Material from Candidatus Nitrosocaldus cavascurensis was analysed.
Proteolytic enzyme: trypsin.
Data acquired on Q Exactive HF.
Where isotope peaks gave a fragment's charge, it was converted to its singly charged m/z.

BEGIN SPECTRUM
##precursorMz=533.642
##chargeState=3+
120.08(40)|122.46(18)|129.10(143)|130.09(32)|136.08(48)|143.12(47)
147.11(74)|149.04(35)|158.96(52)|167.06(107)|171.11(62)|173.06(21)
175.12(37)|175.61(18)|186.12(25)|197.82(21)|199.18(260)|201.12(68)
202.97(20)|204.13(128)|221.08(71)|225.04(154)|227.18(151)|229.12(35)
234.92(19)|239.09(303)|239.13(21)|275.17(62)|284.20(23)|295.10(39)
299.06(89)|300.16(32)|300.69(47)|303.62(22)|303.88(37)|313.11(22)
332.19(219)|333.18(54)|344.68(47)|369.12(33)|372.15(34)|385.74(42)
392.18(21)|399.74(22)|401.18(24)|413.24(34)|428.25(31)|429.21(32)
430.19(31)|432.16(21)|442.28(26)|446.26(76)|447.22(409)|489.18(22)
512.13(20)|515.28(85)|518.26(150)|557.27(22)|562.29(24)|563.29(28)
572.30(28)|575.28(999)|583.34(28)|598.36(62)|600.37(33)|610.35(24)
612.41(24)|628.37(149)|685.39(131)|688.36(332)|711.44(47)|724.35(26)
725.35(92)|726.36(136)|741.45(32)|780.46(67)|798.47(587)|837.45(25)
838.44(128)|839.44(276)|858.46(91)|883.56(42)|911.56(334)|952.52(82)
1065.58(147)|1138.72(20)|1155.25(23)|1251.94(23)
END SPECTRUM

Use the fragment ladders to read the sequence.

Precursor record: m/z 533.642 | charge 3+ | neutral mass 1597.904 Da.

y ions read from the C-terminal end; the starting point is water plus a proton (19.018):
y1 147.11: +128.09 = K
y2 204.13: +57.02 = G
y3 275.17: +71.04 = A
y4 332.19: +57.02 = G
y5 447.22: +115.03 = tentatively D
y6 518.26: +71.04 = A
y7 575.28: +57.02 = G
y8 688.36: +113.08 = L/I
y10 858.46: +170.10 = maybe A + V, or G + L/I; order not shown
Mass difference, last y ion to MH+: 740.45 = a gap of unknown composition

In the b series, reading runs from the N-terminus and begins at a proton (1.007):
b2 201.12: +200.11 = maybe L/I + S, or T + V; order not shown
b ion 515.28: +314.16 = maybe K + W; order not shown
b ion 628.37: +113.09 = L/I
b ion 741.45: +113.08 = L/I
b ion 798.47: +57.02 = G
b ion 911.56: +113.09 = L/I

The steps fix <200.11><314.16>LLGLLGA<115.03>GAGK, where a mass stands for residues that they leave open. L is written for L/I.

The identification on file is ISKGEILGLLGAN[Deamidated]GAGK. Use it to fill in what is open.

- IS: calculated 200.116, observed 200.11
- KGE: calculated 314.159, observed 314.16
- N[Deamidated]: calculated 115.027, observed 115.03
Its calculated mass is 1597.904 Da, and the precursor gives 1597.904.

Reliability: fairly confident
Peak assignments: {"y_1 +K": 147.11, "y_2 +G": 204.13, "y_3 +A": 275.17, "y_4 +G": 332.19, "y_5 +N[Deamidated]": 447.22, "y_6 +A": 518.26, "y_7 +G": 575.28, "y_8 +L": 688.36, "y_8 2+": 344.68, "y_10 +GL": 858.46, "b_2 +IS": 201.12, "b_5 +KGE": 515.28, "b_6 +I": 628.37, "b_7 +L": 741.45, "b_8 +G": 798.47, "b_8 2+": 399.74, "b_9 +L": 911.56, "y_1-H2O": 129.10, "y_1-NH3": 130.09, "y_2-H2O": 186.12, "y_5-NH3": 430.19, "b_6-H2O": 610.35, "b_8-H2O": 780.46, "a_6": 600.37, "a_9": 883.56, "int. LG-CO": 143.12, "int. LG": 171.11, "int. N[Deamidated]G": 173.06, "int. IL-CO": 199.18, "int. IL": 227.18, "int. ILG": 284.20, "int. GEI": 300.16, "int. GEIL": 413.24, "int. KGEI": 428.25}